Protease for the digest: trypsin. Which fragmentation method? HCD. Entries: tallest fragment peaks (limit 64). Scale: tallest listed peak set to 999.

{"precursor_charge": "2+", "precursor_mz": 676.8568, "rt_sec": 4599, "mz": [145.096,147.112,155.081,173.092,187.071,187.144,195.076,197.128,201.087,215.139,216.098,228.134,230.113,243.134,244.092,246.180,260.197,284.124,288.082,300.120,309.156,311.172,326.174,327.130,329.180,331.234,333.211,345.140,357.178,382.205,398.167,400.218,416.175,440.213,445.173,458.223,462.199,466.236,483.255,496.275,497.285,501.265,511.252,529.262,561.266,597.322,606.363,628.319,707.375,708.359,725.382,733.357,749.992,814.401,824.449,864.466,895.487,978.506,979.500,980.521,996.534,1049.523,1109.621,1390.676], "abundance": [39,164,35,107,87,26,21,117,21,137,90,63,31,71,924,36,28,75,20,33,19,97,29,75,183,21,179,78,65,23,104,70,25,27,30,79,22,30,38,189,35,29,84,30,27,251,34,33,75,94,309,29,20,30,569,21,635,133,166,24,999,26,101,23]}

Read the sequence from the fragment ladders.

The uncharged mass of the precursor at m/z 676.8568 (2+) is 1351.699 Da.

Take water plus a proton (19.018) as the start and read the y series from the C-terminus:
y1 147.112: +128.094 = K
y2 246.180: +99.068 = V
y3 333.211: +87.031 = S
y4 496.275: +163.064 = Y
y5 597.322: +101.047 = T
y6 725.382: +128.060 = Q
y7 824.449: +99.067 = V
y8 895.487: +71.038 = A
y9 996.534: +101.047 = T
y10 1109.621: +113.087 = L/I
How far from the last y ion to MH+? 243.09 = maybe D + Q, or E + N, or G + W; order not shown

Start at 1.007 (a proton) and follow the b series from the N-terminus:
b? 244.092: +243.085 = maybe D + Q, or E + N, or G + W; order not shown
b? 357.178: +113.086 = L/I
b? 458.223: +101.045 = T
b? 529.262: +71.039 = A

From these steps alone: {243.085}LTAVQTYSVK. Any L could be I.

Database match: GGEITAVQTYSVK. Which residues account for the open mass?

243.085: GGE, 243.086 by calculation
Peptide mass: 1351.698 Da (calculated).

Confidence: confident
Annotated peaks:
* 147.112 = y1
* 246.180 = y2
* 333.211 = y3
* 496.275 = y4
* 597.322 = y5
* 725.382 = y6
* 824.449 = y7
* 895.487 = y8
* 996.534 = y9
* 1109.621 = y10
* 244.092 = b3
* 357.178 = b4
* 458.223 = b5
* 529.262 = b6
* 707.375 = y6-H2O
* 708.359 = y6-NH3
* 979.500 = y9-NH3
* 440.213 = b5-H2O
* 511.252 = b6-H2O
* 216.098 = a3
* 329.180 = a4
* 501.265 = a6
* 145.096 = int(TA-CO)
* 155.081 = int(TA-H2O)
* 173.092 = int(TA)
* 187.071 = int(GE)
* 187.144 = int(IT-CO)
* 197.128 = int(IT-H2O)
* 215.139 = int(IT)
* 228.134 = int(VQ)
* 230.113 = int(QT)
* 243.134 = int(EI)
* 400.218 = int(TAVQ)